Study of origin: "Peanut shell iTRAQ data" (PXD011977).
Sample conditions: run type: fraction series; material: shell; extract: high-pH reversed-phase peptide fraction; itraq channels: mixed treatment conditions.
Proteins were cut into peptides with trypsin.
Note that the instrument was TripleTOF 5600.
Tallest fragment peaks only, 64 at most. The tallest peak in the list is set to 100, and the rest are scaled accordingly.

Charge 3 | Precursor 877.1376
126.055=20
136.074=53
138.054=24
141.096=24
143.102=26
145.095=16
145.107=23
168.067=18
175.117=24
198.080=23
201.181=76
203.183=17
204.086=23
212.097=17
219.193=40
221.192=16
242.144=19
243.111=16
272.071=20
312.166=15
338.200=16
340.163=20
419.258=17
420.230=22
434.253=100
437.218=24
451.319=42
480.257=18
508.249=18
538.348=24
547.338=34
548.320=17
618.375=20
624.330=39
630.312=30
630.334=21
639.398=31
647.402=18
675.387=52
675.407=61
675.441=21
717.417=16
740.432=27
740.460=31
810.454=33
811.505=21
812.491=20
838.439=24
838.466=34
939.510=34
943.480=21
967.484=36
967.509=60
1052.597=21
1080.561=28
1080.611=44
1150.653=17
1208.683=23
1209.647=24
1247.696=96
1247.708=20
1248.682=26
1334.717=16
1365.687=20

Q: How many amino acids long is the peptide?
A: The peptide is 18 residues long.

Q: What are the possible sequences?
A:
1. (itraq8)-EIQYELQSSPPNQATTSK(itraq8) [99%]

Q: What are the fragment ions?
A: 136.074 immonium Y; 340.163 int. PNQ; 434.253 b1; 437.218 int. PPNQ; 451.319 y1; 508.249 int. PPNQA; 538.348 y2; 547.338 b2; 639.398 y3; 647.402 a3; 675.407 b3; 740.432 y4; 838.466 b4; 939.510 a5; 967.509 b5; 1150.653 y8; 1247.696 y9; 1334.717 y10; 1365.687 b9-NH3

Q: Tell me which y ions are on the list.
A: y1, y2, y3, y4, y8, y9 and y10.

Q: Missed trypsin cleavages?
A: No.